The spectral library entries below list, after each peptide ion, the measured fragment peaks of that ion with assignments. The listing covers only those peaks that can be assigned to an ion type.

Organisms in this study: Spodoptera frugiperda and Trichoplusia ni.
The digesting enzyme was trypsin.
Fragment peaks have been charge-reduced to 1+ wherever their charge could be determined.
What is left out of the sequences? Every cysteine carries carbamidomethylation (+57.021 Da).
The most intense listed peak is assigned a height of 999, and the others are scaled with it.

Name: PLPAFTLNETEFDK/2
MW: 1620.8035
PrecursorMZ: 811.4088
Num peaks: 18
120.0803 98 immonium F
141.1024 354 internal PA-CO
147.1132 119 y1
169.0969 724 internal PA
183.1494 915 a2
211.1445 431 b2
262.1399 117 y2
316.1661 108 internal PAF
409.2110 148 y3
417.2110 138 internal PAFT
639.3005 121 y5
768.3300 103 y6
882.3790 380 y7
995.4697 405 y8
1096.5133 650 y9
1243.5929 999 y10
1314.6188 511 y11
1411.6754 577 y12
Confidence: confident, 99%

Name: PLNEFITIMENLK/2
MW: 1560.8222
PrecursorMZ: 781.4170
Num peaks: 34
120.0806 83 immonium F
129.1023 39 y1-H2O
147.1127 78 y1
183.1494 999 a2
211.1441 471 b2
228.1346 47 internal LN
244.0931 231 internal NE
260.1981 95 y2
261.0905 45 internal ME
325.1876 385 b3
357.1753 46 internal LNE
357.2191 43 y3-NH3
374.2414 223 y3
375.1337 121 internal MEN
391.1596 240 internal NEF
426.2367 205 a4
454.2292 467 b4
503.2855 161 y4
573.3011 165 a5
584.2760 82 b5-NH3
601.2977 264 b5
616.3100 208 y5-H2O
634.3244 454 y5
714.3867 81 b6
747.4084 235 y6
797.4257 129 b7-H2O
815.4370 94 b7
848.4543 916 y7
961.5392 609 y8
1108.6117 548 y9
1237.6492 271 y10
1334.6521 69 y11-NH3
1351.7141 599 y11
1464.7888 243 y12
Confidence: confident, 99%